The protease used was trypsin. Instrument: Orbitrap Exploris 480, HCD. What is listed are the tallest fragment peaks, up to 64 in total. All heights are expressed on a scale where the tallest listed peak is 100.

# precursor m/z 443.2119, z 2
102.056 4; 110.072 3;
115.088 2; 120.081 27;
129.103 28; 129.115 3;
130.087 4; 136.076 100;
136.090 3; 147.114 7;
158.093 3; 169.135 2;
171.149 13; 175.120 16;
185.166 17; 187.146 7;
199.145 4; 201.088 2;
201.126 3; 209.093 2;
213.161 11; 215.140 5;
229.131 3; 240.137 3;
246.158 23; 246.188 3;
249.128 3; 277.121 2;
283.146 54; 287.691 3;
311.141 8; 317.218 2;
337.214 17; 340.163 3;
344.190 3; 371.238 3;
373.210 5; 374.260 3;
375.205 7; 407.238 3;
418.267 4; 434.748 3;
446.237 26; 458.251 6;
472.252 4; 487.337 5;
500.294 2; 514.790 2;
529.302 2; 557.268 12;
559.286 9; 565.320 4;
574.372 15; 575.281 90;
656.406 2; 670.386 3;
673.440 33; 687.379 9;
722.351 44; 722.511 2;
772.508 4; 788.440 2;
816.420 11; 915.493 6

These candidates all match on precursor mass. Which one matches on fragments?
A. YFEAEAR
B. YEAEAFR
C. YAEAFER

A.

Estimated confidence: very high, 99%
Peak annotations: 102.056 -> imm E, 120.081 -> imm F, 129.115 -> imm R, 136.076 -> imm Y, 158.093 -> y1-NH3, 175.120 -> y1, 201.088 -> int EA, 229.131 -> y2-NH3, 246.158 -> y2, 277.121 -> int FE, 283.146 -> a2, 311.141 -> b2, 375.205 -> y3, 446.237 -> y4, 557.268 -> y5-H2O, 575.281 -> y5, 722.351 -> y6
Another precursor seems to contribute: VVTLVEKSPEAR/3 at m/z 443.26, with 199.145 -> b2, 472.252 -> y4, 559.286 -> y5, 687.379 -> y6, 816.420 -> y7, 915.493 -> y8